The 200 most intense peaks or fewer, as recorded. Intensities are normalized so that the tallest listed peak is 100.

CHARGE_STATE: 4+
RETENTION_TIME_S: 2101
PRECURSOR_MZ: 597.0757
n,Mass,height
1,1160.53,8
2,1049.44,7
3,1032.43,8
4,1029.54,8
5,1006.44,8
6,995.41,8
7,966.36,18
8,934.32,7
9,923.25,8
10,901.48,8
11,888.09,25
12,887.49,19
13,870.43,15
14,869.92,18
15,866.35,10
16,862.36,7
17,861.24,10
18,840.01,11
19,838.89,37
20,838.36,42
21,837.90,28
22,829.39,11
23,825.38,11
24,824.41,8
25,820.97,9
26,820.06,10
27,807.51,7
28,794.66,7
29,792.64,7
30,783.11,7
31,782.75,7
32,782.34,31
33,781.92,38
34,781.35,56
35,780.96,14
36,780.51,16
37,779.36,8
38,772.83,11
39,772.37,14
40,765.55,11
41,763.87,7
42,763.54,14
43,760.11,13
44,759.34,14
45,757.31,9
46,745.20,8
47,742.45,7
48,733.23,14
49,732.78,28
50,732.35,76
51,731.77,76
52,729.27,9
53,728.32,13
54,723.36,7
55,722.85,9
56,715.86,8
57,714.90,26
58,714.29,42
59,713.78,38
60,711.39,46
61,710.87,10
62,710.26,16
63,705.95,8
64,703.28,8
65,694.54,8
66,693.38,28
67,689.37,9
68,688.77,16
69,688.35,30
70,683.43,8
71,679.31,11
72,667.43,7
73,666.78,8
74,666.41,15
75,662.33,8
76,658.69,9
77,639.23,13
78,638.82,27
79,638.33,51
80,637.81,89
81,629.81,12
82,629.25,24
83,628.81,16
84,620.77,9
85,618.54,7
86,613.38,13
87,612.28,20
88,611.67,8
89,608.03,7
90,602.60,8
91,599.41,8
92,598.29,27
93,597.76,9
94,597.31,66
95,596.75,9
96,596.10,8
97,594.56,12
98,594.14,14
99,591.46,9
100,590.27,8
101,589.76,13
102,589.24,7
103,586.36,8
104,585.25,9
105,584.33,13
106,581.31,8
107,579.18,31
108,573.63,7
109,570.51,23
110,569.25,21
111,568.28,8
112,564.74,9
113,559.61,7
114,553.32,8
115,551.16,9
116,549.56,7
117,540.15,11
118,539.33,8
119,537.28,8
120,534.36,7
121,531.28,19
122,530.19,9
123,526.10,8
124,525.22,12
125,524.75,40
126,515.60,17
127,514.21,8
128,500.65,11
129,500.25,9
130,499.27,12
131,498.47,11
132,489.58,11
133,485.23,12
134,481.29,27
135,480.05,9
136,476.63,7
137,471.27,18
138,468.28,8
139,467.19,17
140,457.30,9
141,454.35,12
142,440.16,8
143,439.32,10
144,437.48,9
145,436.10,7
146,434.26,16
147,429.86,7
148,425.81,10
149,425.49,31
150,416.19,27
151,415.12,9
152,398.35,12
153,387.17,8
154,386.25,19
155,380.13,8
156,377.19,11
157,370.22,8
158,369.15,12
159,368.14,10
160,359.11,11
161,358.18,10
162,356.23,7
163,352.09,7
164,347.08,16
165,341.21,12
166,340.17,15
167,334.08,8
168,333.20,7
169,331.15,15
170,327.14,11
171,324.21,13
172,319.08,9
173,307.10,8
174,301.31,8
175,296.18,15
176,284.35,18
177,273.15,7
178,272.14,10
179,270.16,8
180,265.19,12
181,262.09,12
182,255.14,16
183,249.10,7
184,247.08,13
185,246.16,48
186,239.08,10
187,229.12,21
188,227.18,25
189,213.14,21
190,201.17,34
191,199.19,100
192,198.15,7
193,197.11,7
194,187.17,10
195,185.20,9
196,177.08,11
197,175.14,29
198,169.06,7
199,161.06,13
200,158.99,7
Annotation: 199.19 a2, 637.81 y11^2, 731.77 y13^2, 781.35 y14^2, 246.16 y2, 711.39 b8, 838.36 y15^2, 524.75 y9^2, 688.35 y12^2, 175.14 y1, 227.18 b2, 612.28 b7, 531.28 y4, 887.49 y16^2, 499.27 b6, 820.06 b17^2, 824.41 b9, 1160.53 y10-NH3
ID: ILGGTGIVIVSTPEGLMTDREAR (prob. 99%)
Modifications: none
Theoretical neutral mass: 2384.2733 Da
Intensity explained: 22%
Backbone bonds with an ion: 13 of 22
Protein: Small ribosomal subunit protein uS8c (rps8, P59775)
Residues: 106-128
Taxon: Chlamydomonas reinhardtii
Measured neutral mass: 2384.274 Da
Residues the ladder does not order: G3-G6, P13-E14, G15-M17, T18-D19, R20-E21

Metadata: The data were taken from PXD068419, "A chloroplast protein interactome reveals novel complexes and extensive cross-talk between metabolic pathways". The specimen is from Chlamydomonas reinhardtii. Sample details: material: cells; genotype: expressing Venus-3xFLAG-tagged chloroplast protein; treatment: anti-FLAG affinity purification; medium: TP medium, air bubbling, 150 umol photons m-2 s-1 light; extract: FLAG pull-down eluate, in-gel tryptic digest. The digestion used trypsin. Spectra were acquired on Orbitrap Fusion Lumos. Fragment tolerance: 0.5 m/z.